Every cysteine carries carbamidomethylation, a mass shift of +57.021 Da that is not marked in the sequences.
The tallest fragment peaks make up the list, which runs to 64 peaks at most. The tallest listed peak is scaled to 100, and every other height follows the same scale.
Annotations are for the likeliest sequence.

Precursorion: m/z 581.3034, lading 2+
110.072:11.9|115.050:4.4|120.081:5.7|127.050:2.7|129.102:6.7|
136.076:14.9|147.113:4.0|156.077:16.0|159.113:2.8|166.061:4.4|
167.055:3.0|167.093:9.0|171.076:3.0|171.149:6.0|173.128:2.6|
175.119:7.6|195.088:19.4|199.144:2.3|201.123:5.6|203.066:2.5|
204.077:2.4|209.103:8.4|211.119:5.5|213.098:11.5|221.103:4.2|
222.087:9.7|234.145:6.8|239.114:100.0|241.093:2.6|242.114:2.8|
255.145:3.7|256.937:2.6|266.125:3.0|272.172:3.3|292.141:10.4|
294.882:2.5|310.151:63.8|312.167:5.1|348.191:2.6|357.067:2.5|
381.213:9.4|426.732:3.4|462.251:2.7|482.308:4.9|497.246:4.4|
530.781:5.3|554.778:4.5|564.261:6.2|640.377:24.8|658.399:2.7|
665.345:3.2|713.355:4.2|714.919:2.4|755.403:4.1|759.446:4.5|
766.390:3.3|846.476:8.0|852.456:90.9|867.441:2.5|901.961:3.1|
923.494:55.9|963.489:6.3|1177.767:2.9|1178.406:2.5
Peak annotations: 175.12: y(1) | 272.17: y(2) | 482.31: y(4) | 640.38: y(6) | 755.40: y(7) | 852.46: y(8) | 426.73: y(8)++ | 923.49: y(9) | 462.25: y(9)++ | 530.78: y(10)++ | 239.11: b(2) | 310.15: b(3) | 255.15: y(2)-NH3 | 221.10: b(2)-H2O | 292.14: b(3)-H2O | 211.12: a(2) | 209.10: internal HA | 110.07: immonium H
Suggested sequence: THAPDGTPLPR, probability 99%
Formula: C50H80N16O16; Calculated monoisotopic mass: 1160.5938 Da; Matched intensity: 63%; Backbone bonds with an ion: 8 of 10; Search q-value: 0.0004; Observed mass: 1160.592 Da

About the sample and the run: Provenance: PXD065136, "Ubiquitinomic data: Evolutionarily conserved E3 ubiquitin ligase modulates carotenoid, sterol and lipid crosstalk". The material is from Phaffia rhodozyma. Sample details: strain: CBS 6938; material: cells; time: 12 h culture; extract: K-ε-GG ubiquitin remnant peptide enrichment. Digestion protease: trypsin. Fragmentation was carried out by HCD, with Q Exactive HF-X as the instrument.